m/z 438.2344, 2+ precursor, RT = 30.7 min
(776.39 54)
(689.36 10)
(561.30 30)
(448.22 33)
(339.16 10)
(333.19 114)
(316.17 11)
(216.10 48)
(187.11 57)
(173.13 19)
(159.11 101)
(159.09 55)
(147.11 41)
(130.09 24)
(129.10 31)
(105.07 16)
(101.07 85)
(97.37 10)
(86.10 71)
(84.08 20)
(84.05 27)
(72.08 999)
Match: VSQLDWK 99%
Chemical formula: C40H62N10O12; Theoretical neutral mass: 874.4549 Da; Mass error: -0.7 ppm; Matched intensity: 97%; Backbone bonds with an ion: 6 of 6; Protein's organism: Escherichia coli; Neutral mass: 874.454 Da; Stretches of unproven order: none
Fragment assignments:
(776.39 54) "y6"
(689.36 10) "y5"
(561.30 30) "y4"
(448.22 33) "y3"
(339.16 10) "none"
(333.19 114) "y2"
(316.17 11) "y2-NH3"
(216.10 48) "internal SQ"
(187.11 57) "b2"
(173.13 19) "none"
(159.11 101) "a2"
(159.09 55) "immonium W"
(147.11 41) "y1"
(130.09 24) "y1-NH3"
(129.10 31) "y1-H2O"
(105.07 16) "none"
(101.07 85) "immonium Q"
(97.37 10) "none"
(86.10 71) "immonium L/I"
(84.08 20) "immonium K-NH3"
(84.05 27) "immonium Q-NH3"
(72.08 999) "immonium V"

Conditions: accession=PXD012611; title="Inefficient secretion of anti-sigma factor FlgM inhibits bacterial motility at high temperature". Derived from Escherichia coli. Experimental condition: run type: fraction series; material: cells; pool: peptides of all growth temperatures (37°C and 42°C); extract: high pH reversed-phase peptide fraction. enzyme=trypsin. The peptides were measured on Q Exactive.